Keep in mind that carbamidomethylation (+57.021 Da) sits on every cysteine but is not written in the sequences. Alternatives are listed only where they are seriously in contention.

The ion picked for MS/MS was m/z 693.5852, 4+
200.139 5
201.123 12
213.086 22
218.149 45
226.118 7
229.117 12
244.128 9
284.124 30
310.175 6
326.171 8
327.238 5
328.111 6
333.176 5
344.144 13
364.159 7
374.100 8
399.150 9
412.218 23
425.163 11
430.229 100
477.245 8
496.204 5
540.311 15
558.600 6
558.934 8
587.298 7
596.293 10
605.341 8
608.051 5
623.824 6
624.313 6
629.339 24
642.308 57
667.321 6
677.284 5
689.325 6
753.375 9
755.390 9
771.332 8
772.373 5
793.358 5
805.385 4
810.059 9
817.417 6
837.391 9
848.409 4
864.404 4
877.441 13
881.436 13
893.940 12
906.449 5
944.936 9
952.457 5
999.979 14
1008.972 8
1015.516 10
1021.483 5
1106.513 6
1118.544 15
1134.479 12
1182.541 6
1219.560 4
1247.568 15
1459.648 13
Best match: IDDPADKKPEDWDKPEHIPDPDAK (0.90)
Modified residues: none
Identified fragments: y2-18 = 200.139; a2 = 201.123; internal-DP = 213.086; y2 = 218.149; b2 = 229.117; internal-DK = 244.128; internal-DPA = 284.124; internal-IPD = 326.171; internal-DDP = 328.111; y3 = 333.176; b3 = 344.144; internal-PEH = 364.159; internal-DDPA = 399.150; y4-18 = 412.218; internal-PDPD = 425.163; y4 = 430.229; internal-PEHI = 477.245; internal-PDPDA = 496.204; internal-PADKK = 540.311; y11^2+ = 623.824; y6 = 642.308; prec-17^4+ = 689.325; y7 = 755.390; internal-PEDWDK = 771.332; y21^3+ = 810.059; y22^3+ = 848.409; y16^2+ = 944.936; b17^2+ = 1008.972; y9 = 1021.483; y10 = 1118.544

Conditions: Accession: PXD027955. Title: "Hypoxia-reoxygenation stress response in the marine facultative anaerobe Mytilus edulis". Material from Mytilus edulis was analysed. Experimental condition: material: digestive gland mitochondria; extract: phosphoprotein enrichment; treatment: hypoxia-reoxygenation (10 min anoxia, 15 min reoxygenation). Proteins were digested with trypsin. These spectra were measured on Q Exactive.